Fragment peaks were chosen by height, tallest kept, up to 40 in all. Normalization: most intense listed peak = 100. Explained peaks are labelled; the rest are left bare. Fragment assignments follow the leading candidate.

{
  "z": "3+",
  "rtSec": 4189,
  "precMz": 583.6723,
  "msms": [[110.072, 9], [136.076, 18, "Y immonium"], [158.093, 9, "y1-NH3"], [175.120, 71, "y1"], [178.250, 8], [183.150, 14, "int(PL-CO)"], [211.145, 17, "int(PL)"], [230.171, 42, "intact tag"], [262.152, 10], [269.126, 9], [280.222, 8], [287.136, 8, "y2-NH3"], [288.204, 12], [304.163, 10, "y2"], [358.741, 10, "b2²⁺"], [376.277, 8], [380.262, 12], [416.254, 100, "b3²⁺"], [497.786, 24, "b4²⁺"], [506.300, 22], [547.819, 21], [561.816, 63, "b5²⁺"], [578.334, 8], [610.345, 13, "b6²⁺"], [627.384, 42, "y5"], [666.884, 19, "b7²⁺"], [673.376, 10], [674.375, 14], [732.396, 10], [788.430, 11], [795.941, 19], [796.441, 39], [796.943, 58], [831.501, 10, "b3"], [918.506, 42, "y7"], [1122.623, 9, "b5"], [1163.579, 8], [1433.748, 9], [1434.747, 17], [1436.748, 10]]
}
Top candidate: [+229.1629]-K[+229.1629]EDYQPLIER
Probability: 99%
Close rivals: none found
Calculated monoisotopic mass: 1747.9874 Da | Precursor mass error: +4.4 ppm | Share of listed intensity explained: 61% | Bonds covered: 8 of 9 | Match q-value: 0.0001 | Protein: L-threonine dehydratase (ilvA, B8FYH6) | Taxon: Desulfitobacterium hafniense | Measured neutral mass: 1747.995 Da

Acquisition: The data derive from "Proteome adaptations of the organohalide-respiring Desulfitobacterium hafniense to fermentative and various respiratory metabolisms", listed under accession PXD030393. The biological source of the sample is Desulfitobacterium hafniense DCB-2. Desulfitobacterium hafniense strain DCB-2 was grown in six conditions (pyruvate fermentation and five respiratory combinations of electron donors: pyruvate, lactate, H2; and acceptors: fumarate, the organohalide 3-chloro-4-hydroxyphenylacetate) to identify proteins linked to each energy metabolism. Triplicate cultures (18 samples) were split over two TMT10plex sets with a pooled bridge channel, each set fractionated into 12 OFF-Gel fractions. Sample details: strain: DCB-2; material: cells; extract: OFF-Gel peptide fraction; fraction: 01. Proteins were cut into peptides with trypsin. Acquisition: HCD on Orbitrap Fusion Lumos.